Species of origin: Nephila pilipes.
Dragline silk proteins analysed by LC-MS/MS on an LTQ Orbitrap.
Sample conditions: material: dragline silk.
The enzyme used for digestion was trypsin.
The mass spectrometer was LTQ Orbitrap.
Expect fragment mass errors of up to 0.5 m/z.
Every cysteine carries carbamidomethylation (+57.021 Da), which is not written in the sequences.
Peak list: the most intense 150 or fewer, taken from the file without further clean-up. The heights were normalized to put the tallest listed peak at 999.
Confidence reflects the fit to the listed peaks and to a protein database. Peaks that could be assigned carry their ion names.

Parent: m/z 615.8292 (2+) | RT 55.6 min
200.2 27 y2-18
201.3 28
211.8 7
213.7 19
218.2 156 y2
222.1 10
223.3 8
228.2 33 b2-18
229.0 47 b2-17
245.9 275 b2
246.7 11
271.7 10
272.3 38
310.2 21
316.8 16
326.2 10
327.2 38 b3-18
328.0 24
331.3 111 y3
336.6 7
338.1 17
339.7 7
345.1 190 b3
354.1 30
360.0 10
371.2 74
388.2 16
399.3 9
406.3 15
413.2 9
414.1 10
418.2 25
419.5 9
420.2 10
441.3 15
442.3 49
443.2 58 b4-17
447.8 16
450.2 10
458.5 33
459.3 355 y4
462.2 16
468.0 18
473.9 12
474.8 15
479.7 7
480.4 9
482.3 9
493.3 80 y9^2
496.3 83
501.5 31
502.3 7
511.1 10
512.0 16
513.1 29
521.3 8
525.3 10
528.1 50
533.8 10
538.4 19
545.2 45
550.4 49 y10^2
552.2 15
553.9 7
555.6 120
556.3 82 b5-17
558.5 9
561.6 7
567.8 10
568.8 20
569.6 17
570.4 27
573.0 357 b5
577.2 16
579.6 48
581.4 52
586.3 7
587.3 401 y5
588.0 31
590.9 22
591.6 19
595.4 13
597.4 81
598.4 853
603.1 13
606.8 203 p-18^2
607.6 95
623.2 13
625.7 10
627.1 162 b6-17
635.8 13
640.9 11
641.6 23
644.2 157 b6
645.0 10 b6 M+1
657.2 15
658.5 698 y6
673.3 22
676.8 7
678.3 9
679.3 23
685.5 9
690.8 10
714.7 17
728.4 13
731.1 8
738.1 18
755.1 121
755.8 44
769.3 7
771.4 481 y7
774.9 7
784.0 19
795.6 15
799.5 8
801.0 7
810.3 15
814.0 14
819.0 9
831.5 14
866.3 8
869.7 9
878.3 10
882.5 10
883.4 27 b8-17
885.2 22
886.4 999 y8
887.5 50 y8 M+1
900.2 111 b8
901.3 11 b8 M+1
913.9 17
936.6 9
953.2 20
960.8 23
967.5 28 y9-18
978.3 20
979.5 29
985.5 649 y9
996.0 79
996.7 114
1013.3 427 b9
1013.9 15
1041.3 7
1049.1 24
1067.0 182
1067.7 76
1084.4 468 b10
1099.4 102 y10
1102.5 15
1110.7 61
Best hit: MNVDLAQQLAK - 99%
PTMs: none
Molecular formula: C52H91N15O17S
Precursor error: +0.0 ppm
Intensity explained: 65%
Backbone bonds with an ion: 10 of 10
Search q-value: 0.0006
Neutral mass: 1229.644 Da
Stretches of unproven order: none